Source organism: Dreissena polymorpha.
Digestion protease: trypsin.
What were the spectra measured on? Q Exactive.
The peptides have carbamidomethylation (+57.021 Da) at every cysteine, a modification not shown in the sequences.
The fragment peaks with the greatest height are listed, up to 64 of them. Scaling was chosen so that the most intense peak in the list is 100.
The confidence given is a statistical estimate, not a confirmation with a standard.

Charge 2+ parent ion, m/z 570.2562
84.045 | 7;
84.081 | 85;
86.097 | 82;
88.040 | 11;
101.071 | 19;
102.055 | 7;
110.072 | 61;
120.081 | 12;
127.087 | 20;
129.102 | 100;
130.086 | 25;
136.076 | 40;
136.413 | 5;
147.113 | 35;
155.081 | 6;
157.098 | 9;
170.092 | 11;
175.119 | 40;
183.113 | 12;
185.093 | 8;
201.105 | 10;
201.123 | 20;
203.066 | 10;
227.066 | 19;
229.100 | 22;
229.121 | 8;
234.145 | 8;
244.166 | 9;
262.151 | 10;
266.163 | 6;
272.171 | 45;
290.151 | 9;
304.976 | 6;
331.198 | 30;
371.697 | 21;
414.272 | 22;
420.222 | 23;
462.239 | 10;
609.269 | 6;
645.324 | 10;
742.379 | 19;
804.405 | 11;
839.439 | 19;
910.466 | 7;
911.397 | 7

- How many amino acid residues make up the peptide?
  10 residues long.

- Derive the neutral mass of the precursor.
  With 1.00728 as the proton mass, (m/z − 1.00728) × 2 = 1138.498 Da.

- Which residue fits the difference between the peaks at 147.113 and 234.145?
  Delta = 87.032; match: serine (S) (residue mass 87.032).

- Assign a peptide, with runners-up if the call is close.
  LDSTNM[+15.9949]MPSK - fairly high

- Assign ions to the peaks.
  84.081: immonium K-NH3, 86.097: immonium L/I, 88.040: immonium D, 129.102: y1-H2O, 130.086: y1-NH3, 147.113: y1, 201.123: a2, 229.121: b2, 234.145: y2, 331.198: y3, 462.239: y4, 609.269: y5, 911.397: y8